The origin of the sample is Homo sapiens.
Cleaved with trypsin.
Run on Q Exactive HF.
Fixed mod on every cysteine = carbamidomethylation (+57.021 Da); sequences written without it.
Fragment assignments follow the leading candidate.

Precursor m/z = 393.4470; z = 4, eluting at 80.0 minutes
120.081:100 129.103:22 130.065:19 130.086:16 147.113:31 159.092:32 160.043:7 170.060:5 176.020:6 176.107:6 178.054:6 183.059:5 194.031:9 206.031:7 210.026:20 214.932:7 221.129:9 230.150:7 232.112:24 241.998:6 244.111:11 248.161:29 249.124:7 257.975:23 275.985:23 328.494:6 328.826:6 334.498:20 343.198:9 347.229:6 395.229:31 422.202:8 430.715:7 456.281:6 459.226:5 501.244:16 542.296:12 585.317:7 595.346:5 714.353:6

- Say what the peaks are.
  120.081 Imm-F
159.092 Imm-W
395.229 y3
147.113 y1
248.161 y2
129.103 y1-18
130.086 y1-17
542.296 y4
422.202 b7^2+
249.124 b4-17^2+
230.150 y2-18
714.353 b6

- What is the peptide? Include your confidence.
  NRKDAEEWFFTK, probability 0.99